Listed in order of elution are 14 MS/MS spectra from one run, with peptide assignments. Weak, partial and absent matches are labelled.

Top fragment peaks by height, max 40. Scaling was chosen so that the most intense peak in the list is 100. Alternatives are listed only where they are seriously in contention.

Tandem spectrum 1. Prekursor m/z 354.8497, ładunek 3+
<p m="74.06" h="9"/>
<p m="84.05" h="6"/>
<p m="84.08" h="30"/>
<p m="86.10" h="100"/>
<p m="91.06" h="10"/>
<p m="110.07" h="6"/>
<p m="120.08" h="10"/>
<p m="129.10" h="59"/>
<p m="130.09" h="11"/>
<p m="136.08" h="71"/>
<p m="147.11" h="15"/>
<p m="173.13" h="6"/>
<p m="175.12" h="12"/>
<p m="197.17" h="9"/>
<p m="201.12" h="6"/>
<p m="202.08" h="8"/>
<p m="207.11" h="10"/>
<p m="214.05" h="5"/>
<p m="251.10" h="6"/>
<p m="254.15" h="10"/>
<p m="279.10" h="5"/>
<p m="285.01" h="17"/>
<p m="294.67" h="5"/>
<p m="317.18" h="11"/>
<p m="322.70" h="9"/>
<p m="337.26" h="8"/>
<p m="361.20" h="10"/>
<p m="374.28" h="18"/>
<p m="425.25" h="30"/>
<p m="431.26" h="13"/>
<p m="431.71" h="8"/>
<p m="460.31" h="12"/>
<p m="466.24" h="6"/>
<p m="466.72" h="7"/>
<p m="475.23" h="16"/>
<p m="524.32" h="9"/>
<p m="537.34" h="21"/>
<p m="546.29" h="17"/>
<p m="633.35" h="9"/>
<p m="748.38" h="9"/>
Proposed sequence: ISNDSK(+57.02)WR (likely)
Labelled peaks: y_1 at 175.12 | y_2 at 361.20 | y_4 at 633.35 | y_4^2 at 317.18 | y_5 at 748.38 | y_6^2 at 431.71 | y_7^2 at 475.23 | b_2 at 201.12 | y_7-NH3^2 at 466.72 | a_2 at 173.13 | imm L/I at 86.10

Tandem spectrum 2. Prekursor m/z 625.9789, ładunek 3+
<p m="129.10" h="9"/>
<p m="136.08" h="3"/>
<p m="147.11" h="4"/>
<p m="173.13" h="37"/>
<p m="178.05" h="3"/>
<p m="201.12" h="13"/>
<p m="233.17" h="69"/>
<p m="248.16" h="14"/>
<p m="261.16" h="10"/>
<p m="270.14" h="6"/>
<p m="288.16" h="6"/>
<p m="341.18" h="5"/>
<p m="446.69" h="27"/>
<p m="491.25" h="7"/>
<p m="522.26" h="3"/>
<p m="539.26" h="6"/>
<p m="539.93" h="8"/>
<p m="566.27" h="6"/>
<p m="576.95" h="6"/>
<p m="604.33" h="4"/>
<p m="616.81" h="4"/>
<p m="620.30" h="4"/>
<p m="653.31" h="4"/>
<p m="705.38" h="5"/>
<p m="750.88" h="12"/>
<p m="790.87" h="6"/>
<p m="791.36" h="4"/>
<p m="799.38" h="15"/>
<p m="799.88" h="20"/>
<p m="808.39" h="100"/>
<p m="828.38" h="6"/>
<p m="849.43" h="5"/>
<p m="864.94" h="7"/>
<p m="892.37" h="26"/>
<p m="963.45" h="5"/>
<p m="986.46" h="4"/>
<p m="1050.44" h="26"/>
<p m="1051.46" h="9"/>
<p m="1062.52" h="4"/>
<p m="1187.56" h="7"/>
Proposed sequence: FIN(+0.98)GKQHSNGSTIGGETK (very likely)
Labelled peaks: y_1 at 147.11 | y_2 at 248.16 | y_5 at 491.25 | y_6 at 604.33 | y_7 at 705.38 | y_9 at 849.43 | y_12 at 1187.56 | y_15^2 at 750.88 | y_16^2 at 808.39 | y_16^3 at 539.26 | y_17^3 at 576.95 | b_2 at 261.16 | y_1-H2O at 129.10 | y_16-H2O^2 at 799.38 | y_16-NH3^2 at 799.88 | a_2 at 233.17 | precursor-NH3^3 at 620.30

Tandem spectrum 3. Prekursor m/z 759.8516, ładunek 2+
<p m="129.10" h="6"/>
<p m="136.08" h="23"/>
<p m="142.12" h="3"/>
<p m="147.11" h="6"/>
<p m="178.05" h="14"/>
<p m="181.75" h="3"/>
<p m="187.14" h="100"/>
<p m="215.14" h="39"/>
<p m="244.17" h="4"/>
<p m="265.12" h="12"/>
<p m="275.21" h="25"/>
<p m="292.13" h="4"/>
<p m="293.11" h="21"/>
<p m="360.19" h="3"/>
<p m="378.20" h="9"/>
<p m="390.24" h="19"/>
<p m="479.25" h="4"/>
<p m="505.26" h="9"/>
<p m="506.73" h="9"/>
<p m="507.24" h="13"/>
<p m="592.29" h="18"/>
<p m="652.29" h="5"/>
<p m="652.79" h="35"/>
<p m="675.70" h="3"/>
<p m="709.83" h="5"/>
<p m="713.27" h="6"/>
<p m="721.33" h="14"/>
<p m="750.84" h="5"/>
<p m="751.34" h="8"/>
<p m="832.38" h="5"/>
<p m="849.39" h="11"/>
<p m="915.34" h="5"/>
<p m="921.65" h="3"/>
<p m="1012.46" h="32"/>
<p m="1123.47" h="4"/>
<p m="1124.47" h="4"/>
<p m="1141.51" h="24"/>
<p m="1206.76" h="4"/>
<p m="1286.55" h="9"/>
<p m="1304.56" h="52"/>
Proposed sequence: TIYEYQESN(+0.98)DKK (near certain)
Labelled peaks: y_1 at 147.11 | y_2 at 275.21 | y_3 at 390.24 | y_4 at 505.26 | y_5 at 592.29 | y_6 at 721.33 | y_7 at 849.39 | y_8 at 1012.46 | y_8^2 at 506.73 | y_9 at 1141.51 | y_10 at 1304.56 | y_10^2 at 652.79 | b_2 at 215.14 | b_3 at 378.20 | b_4 at 507.24 | y_1-H2O at 129.10 | y_7-NH3 at 832.38 | y_9-NH3 at 1124.47 | y_10-H2O at 1286.55 | b_3-H2O at 360.19 | b_5-H2O at 652.29 | a_2 at 187.14 | a_4 at 479.25 | precursor-H2O^2 at 750.84 | precursor-NH3^2 at 751.34 | YE-CO internal at 265.12 | YQ internal at 292.13 | YE internal at 293.11 | imm Y at 136.08

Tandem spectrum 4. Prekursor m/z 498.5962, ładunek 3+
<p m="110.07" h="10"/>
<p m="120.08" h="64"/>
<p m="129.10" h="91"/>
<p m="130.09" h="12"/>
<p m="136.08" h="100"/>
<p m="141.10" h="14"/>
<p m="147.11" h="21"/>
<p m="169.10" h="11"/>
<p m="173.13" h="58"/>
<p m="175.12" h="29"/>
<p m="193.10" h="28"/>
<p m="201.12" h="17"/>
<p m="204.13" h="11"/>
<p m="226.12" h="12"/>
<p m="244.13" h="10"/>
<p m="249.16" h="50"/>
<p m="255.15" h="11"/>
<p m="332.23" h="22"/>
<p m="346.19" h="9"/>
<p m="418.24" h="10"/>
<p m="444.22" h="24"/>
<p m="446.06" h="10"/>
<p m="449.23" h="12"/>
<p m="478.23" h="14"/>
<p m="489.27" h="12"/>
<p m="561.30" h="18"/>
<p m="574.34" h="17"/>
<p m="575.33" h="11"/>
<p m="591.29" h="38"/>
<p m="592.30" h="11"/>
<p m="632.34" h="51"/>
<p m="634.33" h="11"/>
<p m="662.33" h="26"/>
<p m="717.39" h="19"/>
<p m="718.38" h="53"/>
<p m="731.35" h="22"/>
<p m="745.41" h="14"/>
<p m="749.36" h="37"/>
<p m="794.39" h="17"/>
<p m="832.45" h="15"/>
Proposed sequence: RGETFASLANDK(+57.02)K (likely)
Labelled peaks: y_1 at 147.11 | y_2 at 332.23 | y_4 at 561.30 | y_5 at 632.34 | y_6 at 745.41 | y_7 at 832.45 | b_4 at 444.22 | b_5 at 591.29 | b_6 at 662.33 | b_7 at 749.36 | y_1-H2O at 129.10 | y_1-NH3 at 130.09 | b_7-H2O at 731.35 | a_6 at 634.33 | imm F at 120.08

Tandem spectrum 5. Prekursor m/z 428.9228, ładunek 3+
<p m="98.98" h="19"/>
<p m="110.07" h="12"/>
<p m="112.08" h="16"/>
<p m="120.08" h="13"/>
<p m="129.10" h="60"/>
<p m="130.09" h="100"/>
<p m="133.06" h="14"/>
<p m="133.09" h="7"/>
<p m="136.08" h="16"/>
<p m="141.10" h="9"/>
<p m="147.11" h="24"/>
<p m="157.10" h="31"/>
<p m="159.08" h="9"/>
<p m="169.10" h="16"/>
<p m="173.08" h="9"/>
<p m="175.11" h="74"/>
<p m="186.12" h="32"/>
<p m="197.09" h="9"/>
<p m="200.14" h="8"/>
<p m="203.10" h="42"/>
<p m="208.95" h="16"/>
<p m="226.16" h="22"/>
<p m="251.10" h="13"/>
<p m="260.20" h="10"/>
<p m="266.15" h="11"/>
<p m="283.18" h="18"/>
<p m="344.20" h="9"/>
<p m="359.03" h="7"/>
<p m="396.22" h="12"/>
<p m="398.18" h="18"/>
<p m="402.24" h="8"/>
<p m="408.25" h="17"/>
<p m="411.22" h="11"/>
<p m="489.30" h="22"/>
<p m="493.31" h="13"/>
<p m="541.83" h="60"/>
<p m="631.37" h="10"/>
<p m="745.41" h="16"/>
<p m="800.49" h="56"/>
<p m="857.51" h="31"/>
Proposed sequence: TTPK(+57.02)PTLTQLK (likely)
Labelled peaks: y_1 at 147.11 | y_2 at 260.20 | y_4 at 489.30 | y_7 at 800.49 | y_8^2 at 493.31 | y_9^2 at 541.83 | b_2 at 203.10 | y_1-H2O at 129.10 | y_1-NH3 at 130.09 | a_2 at 175.11 | PK(+57.02) internal at 283.18

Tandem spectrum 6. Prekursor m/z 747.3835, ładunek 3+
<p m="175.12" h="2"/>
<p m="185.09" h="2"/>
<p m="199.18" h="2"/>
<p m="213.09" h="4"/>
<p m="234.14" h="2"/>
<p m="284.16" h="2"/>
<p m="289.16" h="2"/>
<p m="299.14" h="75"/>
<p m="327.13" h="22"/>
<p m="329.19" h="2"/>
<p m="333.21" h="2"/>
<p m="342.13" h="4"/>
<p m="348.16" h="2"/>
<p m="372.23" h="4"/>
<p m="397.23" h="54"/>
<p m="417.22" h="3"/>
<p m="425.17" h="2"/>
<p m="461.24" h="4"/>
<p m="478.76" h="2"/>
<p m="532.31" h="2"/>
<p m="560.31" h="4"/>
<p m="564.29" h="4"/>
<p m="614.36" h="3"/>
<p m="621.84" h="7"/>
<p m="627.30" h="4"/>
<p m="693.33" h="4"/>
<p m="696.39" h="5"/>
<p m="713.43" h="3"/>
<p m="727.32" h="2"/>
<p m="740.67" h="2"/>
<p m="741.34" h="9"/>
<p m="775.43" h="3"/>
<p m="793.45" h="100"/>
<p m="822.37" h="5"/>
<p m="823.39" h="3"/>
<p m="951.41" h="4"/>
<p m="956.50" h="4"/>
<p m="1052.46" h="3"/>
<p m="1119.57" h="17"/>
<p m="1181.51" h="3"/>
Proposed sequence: none found

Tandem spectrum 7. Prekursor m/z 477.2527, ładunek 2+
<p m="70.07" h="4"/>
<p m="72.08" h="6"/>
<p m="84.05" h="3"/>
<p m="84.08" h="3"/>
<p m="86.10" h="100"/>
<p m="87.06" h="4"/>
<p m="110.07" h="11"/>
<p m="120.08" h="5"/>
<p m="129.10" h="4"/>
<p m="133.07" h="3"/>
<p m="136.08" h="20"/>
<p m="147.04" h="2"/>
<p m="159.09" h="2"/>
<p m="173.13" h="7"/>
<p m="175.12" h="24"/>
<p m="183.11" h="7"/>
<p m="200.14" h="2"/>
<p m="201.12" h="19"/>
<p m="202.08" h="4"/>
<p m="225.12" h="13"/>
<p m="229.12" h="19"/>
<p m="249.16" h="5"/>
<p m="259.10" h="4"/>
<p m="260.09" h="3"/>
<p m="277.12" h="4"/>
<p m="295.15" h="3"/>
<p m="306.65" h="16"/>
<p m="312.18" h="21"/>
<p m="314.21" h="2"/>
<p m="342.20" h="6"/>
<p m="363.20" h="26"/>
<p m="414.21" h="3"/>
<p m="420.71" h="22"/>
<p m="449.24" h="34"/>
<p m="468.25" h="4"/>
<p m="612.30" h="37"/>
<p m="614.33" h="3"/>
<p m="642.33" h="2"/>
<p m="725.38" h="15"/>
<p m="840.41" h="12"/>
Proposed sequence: LDIYHHR (near certain)
Labelled peaks: y_1 at 175.12 | y_2 at 312.18 | y_3 at 449.24 | y_4 at 612.30 | y_4^2 at 306.65 | y_5 at 725.38 | y_5^2 at 363.20 | y_6 at 840.41 | y_6^2 at 420.71 | b_2 at 229.12 | b_3 at 342.20 | b_5 at 642.33 | y_2-NH3 at 295.15 | a_2 at 201.12 | a_3 at 314.21 | a_5 at 614.33 | precursor-H2O^2 at 468.25 | imm L/I at 86.10 | imm H at 110.07 | imm Y at 136.08

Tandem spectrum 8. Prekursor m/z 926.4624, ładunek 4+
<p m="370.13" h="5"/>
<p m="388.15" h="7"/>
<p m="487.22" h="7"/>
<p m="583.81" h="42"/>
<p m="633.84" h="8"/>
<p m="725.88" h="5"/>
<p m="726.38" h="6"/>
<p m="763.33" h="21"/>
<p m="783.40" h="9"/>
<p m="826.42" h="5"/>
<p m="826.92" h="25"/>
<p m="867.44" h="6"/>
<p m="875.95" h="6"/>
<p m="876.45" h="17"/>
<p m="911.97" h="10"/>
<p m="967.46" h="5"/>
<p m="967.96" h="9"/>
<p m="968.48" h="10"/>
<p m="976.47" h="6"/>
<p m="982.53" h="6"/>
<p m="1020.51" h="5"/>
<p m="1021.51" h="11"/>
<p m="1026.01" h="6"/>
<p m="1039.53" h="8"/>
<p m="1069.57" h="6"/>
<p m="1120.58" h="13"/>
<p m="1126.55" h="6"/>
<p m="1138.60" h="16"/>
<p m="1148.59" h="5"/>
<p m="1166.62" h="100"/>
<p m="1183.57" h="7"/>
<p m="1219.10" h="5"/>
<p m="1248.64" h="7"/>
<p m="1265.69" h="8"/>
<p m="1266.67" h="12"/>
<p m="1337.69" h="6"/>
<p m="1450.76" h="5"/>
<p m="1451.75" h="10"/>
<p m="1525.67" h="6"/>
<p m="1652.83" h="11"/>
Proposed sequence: ELLNM(+15.99)LHTAVQANSNNNAVSN(+0.98)GQVPSSQELQHLK (very likely); alternatively ELLNM(+15.99)LHTAVQANSNNNAVSNGQ(+0.98)VPSSQELQHLK (long shot)
Labelled peaks (top candidate): y_8 at 982.53 | y_9 at 1069.57 | y_10 at 1166.62 | y_10^2 at 583.81 | y_11 at 1265.69 | y_13 at 1450.76 | y_13^2 at 725.88 | y_14^2 at 783.40 | y_16^2 at 876.45 | y_17^2 at 911.97 | y_21^2 at 1126.55 | y_22^2 at 1183.57 | y_23^2 at 1219.10 | b_7 at 867.44 | b_8 at 968.48 | b_9 at 1039.53 | b_10 at 1138.60 | b_11 at 1266.67 | b_11^2 at 633.84 | b_12 at 1337.69 | b_13 at 1451.75 | b_13^2 at 726.38 | b_15 at 1652.83 | b_15^2 at 826.92 | b_18^2 at 976.47 | b_19^2 at 1026.01 | y_10-H2O at 1148.59 | b_9-H2O at 1021.51 | b_10-H2O at 1120.58 | b_11-H2O at 1248.64 | b_18-H2O^2 at 967.46 | b_18-NH3^2 at 967.96 | SN(+0.98)GQ internal at 388.15

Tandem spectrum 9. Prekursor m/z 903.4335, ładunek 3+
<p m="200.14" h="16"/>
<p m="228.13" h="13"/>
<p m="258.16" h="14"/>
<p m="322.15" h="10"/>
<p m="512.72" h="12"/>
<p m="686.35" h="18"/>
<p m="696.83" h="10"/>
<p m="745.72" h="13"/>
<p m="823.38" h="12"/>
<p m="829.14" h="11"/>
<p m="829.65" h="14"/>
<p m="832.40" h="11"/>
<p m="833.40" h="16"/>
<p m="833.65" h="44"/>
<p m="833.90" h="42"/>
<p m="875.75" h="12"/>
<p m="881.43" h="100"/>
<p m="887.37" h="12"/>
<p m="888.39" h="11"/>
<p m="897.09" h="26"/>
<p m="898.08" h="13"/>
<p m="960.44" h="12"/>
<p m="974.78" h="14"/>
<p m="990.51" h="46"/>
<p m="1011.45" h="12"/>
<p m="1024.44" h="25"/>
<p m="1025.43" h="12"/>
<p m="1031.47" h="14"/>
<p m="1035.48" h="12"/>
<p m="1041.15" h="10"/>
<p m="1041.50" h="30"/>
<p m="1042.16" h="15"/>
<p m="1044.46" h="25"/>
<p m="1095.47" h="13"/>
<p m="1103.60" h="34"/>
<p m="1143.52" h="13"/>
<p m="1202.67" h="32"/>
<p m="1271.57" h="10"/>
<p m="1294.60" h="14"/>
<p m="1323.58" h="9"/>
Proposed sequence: VRDSLDNEDVQLN(+0.98)LAHC(+57.02)YLEM(+15.99)R at M+1 (very likely)
Labelled peaks: y_2 at 322.15 | y_6 at 887.37 | y_7 at 1024.44 | y_7^2 at 512.72 | y_8 at 1095.47 | y_10 at 1323.58 | y_13^2 at 832.40 | y_16^2 at 1011.45 | b_6 at 686.35 | b_9 at 1044.46 | b_10 at 1143.52 | b_11 at 1271.57 | y_2-CH4SO at 258.16 | y_7-CH4SO at 960.44 | y_8-CH4SO at 1031.47 | y_13-H2O^2 at 823.38 | b_15-H2O^2 at 833.40 | b_15-NH3^2 at 833.90 | precursor-H2O^3 at 897.09

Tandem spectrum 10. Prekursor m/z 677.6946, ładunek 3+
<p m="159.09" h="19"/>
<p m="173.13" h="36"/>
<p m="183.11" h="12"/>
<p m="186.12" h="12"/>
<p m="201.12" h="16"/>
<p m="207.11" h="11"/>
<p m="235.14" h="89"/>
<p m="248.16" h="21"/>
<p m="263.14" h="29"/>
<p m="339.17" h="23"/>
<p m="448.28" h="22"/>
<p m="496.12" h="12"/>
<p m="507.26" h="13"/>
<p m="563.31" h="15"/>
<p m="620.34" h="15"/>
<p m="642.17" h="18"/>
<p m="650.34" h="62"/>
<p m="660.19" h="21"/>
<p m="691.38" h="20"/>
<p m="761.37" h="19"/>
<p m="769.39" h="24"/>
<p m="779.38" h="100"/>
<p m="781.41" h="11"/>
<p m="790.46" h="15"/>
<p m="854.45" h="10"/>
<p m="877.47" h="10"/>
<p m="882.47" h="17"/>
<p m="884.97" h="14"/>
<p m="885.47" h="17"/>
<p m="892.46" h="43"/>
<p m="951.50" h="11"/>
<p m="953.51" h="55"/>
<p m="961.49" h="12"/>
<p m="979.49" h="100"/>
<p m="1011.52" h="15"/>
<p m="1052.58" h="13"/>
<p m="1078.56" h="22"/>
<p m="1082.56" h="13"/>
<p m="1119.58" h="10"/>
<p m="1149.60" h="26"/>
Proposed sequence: YVSSK(+57.02)FIAVSLESDSLTK (likely)
Labelled peaks: y_2 at 248.16 | y_4 at 448.28 | y_5 at 563.31 | y_6 at 650.34 | y_7 at 779.38 | y_8 at 892.46 | y_9 at 979.49 | y_10 at 1078.56 | y_11 at 1149.60 | y_16^2 at 884.97 | b_2 at 263.14 | b_6 at 769.39 | b_7 at 882.47 | b_8 at 953.51 | b_9 at 1052.58 | b_12^2 at 691.38 | y_7-H2O at 761.37 | y_9-H2O at 961.49 | a_2 at 235.14 | SL-CO internal at 173.13 | SL-H2O internal at 183.11 | SL internal at 201.12 | SSK(+57.02)F internal at 507.26 | y_16^2+i at 885.47

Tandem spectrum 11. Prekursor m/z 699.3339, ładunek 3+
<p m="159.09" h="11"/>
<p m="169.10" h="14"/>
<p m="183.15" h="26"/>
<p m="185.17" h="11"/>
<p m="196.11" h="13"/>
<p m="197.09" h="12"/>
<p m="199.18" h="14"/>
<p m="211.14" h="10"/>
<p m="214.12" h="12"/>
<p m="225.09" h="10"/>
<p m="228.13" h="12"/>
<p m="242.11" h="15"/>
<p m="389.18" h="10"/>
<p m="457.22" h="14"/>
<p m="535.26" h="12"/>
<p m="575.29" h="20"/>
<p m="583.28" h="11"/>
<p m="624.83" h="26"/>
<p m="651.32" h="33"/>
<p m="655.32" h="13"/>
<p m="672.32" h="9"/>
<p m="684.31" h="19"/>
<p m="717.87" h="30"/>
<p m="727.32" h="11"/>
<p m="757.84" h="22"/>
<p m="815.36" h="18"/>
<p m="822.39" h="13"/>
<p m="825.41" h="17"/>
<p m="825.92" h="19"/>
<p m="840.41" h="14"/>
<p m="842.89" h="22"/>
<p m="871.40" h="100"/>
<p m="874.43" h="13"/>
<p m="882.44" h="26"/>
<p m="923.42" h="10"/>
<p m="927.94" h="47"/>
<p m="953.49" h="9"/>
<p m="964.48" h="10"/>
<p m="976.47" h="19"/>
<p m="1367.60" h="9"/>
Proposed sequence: unassigned

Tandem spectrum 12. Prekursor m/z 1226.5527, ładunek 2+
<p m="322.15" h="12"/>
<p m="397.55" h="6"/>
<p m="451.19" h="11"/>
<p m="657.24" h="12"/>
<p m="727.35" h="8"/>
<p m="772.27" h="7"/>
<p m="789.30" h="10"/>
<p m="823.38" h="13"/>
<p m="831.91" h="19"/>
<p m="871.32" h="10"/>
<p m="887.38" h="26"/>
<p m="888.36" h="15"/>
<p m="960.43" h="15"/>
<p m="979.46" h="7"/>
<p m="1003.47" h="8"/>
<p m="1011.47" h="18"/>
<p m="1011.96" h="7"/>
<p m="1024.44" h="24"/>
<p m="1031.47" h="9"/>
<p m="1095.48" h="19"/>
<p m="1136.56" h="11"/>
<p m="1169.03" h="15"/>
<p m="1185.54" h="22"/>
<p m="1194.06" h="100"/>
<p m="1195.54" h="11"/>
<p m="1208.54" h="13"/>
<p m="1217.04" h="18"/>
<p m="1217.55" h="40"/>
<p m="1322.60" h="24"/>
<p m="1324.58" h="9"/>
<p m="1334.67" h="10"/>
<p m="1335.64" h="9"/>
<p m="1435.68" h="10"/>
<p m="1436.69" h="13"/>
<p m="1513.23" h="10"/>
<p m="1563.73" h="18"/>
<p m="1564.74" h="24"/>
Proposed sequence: DSLDNEDVQLNLAHC(+57.02)YLEM(+15.99)R at M+1 (near certain)
Labelled peaks: y_2 at 322.15 | y_3 at 451.19 | y_5 at 727.35 | y_6 at 887.38 | y_7 at 1024.44 | y_8 at 1095.48 | y_9 at 1208.54 | y_10 at 1322.60 | y_11 at 1435.68 | y_12 at 1563.73 | y_13^2 at 831.91 | b_7 at 789.30 | b_8 at 888.36 | b_14 at 1564.74 | y_7-CH4SO at 960.43 | y_13-NH3^2 at 823.38 | b_6-NH3 at 657.24 | b_7-NH3 at 772.27 | b_8-NH3 at 871.32 | precursor-CH4SO^2 at 1194.06 | precursor-H2O^2 at 1217.04 | precursor-NH3^2 at 1217.55 | y_11+i at 1436.69

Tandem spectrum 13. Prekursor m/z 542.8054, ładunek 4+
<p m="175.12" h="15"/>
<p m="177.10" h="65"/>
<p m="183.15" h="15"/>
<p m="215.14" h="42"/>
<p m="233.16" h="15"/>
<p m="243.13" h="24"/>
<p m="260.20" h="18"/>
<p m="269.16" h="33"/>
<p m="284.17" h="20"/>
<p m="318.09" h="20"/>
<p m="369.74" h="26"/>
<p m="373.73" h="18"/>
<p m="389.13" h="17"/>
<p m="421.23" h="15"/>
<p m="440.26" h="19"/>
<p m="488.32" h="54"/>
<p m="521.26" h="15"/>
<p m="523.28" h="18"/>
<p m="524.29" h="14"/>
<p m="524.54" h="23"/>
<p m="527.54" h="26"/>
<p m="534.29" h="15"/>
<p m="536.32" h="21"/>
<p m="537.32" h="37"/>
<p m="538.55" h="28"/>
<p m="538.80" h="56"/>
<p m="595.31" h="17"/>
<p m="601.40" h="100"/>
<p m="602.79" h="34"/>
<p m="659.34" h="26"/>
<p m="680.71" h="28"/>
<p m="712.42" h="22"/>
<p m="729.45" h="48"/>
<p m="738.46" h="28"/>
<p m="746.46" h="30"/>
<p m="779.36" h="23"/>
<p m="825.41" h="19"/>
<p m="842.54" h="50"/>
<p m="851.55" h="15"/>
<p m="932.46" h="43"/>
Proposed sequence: no confident match

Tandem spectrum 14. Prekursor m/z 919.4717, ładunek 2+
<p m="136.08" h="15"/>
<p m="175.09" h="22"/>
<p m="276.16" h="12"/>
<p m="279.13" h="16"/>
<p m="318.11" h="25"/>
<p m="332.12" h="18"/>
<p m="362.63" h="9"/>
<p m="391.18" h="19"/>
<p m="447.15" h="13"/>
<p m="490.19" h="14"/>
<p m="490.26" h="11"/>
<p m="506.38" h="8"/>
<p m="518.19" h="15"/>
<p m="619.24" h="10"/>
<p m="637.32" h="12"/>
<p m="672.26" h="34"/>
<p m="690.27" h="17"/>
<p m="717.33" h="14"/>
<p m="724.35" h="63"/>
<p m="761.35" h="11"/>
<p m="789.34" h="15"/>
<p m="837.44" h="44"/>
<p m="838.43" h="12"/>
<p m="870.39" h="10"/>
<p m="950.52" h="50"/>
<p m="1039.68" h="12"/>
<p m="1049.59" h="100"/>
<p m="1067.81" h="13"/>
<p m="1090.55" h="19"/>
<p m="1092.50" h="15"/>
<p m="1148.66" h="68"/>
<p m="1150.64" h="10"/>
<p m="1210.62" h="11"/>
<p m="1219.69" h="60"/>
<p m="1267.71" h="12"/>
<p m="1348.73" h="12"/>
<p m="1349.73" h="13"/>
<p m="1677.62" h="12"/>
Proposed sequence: TADW(+15.99)EAVVLISFVDEK (toss-up)
Labelled peaks: y_2 at 276.16 | y_3 at 391.18 | y_4 at 490.26 | y_5 at 637.32 | y_6 at 724.35 | y_7 at 837.44 | y_8 at 950.52 | y_9 at 1049.59 | y_10 at 1148.66 | y_11 at 1219.69 | y_12 at 1348.73 | b_4 at 490.19 | b_5 at 619.24 | b_6 at 690.27 | b_7 at 789.34 | b_6-H2O at 672.26 | b_8-H2O at 870.39 | a_7 at 761.35 | DW(+15.99) internal at 318.11 | W(+15.99)E internal at 332.12 | DW(+15.99)E internal at 447.15 | ADW(+15.99)E internal at 518.19 | y_12+i at 1349.73

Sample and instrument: The sample is from Saccharomyces cerevisiae. Peptides were generated by digestion with trypsin. Spectra were recorded on Q Exactive using HCD fragmentation.